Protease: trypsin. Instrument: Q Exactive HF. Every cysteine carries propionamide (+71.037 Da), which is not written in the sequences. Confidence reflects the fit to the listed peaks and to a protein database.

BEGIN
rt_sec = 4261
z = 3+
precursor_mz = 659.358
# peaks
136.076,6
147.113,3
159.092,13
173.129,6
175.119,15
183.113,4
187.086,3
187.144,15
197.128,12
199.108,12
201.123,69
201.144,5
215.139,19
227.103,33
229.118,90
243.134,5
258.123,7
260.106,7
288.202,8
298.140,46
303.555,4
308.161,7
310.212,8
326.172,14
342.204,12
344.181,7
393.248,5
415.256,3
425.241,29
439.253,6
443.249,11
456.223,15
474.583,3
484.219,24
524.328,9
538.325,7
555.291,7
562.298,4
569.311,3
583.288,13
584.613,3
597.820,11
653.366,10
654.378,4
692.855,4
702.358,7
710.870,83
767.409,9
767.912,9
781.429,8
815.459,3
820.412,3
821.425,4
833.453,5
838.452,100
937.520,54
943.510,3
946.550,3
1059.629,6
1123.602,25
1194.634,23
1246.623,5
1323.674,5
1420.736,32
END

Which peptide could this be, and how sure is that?
VELTIPEAWVGQEVHLR [0.99]

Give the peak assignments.
immonium W 159.092
y1 175.119
int. LT-CO 187.144
int. LT-H2O 197.128
int. PE-CO 199.108
a2 201.123
int. LT 215.139
int. PE 227.103
b2 229.118
int. EL 243.134
int. AW 258.123
y2 288.202
int. PEA 298.140
int. ELT-H2O 326.172
b3 342.204
int. ELT 344.181
a4 415.256
b4-H2O 425.241
b4 443.249
int. PEAW 484.219
y4 524.328
b5-H2O 538.325
y9 2+ 562.298
int. PEAWV 583.288
y10 2+ 597.820
y5 653.366
y12-NH3 2+ 702.358
y12 2+ 710.870
y13 2+ 767.409
y13 2+ isotope 767.912
y6 781.429
y7-NH3 821.425
y7 838.452
y8 937.520
y9 1123.602
y10 1194.634
y12 1420.736

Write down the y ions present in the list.
y1, y2, y4, y5, y6, y7, y8, y9, y10, y12 and y13.

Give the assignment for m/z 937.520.
What appears at m/z 937.520 is y8, namely the last 8 residues (VGQEVHLR), charge 1+.

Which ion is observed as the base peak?
The identity of the m/z 838.452 peak is y7: the last 7 residues (GQEVHLR), charge 1+.

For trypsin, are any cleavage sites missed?
Count: 0.